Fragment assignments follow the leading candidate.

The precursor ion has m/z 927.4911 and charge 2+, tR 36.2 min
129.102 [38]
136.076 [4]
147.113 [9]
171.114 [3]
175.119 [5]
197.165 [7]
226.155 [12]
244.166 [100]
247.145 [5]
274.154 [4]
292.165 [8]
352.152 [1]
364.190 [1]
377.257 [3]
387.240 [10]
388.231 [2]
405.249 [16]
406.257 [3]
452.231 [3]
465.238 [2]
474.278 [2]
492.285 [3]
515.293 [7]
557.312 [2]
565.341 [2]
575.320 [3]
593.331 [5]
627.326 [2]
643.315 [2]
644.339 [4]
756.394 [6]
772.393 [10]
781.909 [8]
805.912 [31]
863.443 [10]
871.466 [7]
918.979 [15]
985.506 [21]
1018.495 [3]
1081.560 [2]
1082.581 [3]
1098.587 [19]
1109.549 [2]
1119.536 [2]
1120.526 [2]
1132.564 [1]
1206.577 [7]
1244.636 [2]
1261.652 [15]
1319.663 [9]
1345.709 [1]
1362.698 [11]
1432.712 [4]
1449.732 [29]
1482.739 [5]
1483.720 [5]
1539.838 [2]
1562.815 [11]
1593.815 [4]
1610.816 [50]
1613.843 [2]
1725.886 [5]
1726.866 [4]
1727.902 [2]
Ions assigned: y1-H2O 129.102; imm(Y) 136.076; y1 147.113; y2-H2O 226.155; y2 244.166; b2-H2O 274.154; b2 292.165; int(STY) 352.152; a3 377.257; b3-H2O 387.240; b3 405.249; int(YIST) 465.238; b4 492.285; y4 515.293; b5-H2O 575.320; b5 593.331; y5 644.339; b6 756.394; y6 772.393; y13(2+) 781.909; b13(2+) 805.912; y14(2+) 863.443; y7 871.466; precursor-NH3(2+) 918.979; y8 985.506; y9-NH3 1081.560; b9 1082.581; y9 1098.587; y10-NH3 1244.636; y10 1261.652; y11 1362.698; y12-NH3 1432.712; y12 1449.732; y13 1562.815; b13 1610.816; y14 1725.886
Interpretation: KYISTYINVQERDPK, 0.99
Mods: none
Monoisotopic mass: 1852.9683 Da
Error: -0.4 ppm
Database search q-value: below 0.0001
Protein match: E3 SUMO-protein ligase RanBP2 (Ranbp2, Q9ERU9)
Protein's organism: Mus musculus
Order not shown by the fragments: R12-D13

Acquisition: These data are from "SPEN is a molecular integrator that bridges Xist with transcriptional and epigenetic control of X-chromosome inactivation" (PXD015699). Organism: Mus musculus. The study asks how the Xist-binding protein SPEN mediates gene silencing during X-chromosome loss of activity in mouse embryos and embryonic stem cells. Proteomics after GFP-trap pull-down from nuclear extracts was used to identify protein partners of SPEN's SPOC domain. Digest: trypsin. Fragmentation: HCD; instrument: Q Exactive HF-X.